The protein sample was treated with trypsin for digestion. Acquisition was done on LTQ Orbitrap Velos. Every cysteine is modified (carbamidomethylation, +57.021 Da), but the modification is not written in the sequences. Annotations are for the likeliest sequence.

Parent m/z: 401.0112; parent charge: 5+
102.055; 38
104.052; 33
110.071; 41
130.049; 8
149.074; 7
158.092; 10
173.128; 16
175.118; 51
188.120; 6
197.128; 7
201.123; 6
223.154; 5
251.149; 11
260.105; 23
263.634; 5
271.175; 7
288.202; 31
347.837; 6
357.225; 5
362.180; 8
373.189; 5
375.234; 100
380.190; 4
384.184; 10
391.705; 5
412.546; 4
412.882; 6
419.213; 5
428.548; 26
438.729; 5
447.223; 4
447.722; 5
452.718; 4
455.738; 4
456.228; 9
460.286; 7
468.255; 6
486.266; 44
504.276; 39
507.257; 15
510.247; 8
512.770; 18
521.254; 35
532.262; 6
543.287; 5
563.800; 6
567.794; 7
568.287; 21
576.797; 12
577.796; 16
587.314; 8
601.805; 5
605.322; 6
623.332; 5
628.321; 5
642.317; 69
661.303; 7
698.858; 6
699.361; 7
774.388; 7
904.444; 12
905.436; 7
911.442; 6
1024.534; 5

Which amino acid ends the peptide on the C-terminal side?
R = arginine.

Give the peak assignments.
y3+ 375.234
b11++ 642.317
y1+ 175.118
y4-H2O+ 486.266
imm(H) 110.071
y4+ 504.276
imm(E) 102.055
b9++ 521.254
imm(M) 104.052
y2+ 288.202
b11+++ 428.548
b2+ 260.105
int(LS-CO) 173.128
b10++ 577.796
b8+ 904.444
int(IH) 251.149
y1-NH3+ 158.092
b4+ 510.247
int(HIE-H2O) 362.180
y5-H2O+ 587.314
y2-NH3+ 271.175
b12++ 13C 699.361
y5+ 605.322
y3++ 188.120
int(LS) 201.123
b12++ 698.858
b9+++ 347.837
b3+ 373.189
y3-H2O+ 357.225
b5+ 623.332
int(IH-CO) 223.154
int(HIE) 380.190

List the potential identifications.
{"MQIHLSGHHIEITESLR": "firm, 99%"}

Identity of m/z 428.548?
Ion: b11+++. m/z: 428.548. Corresponds to the first 11 residues (MQIHLSGHHIE), charge 3+.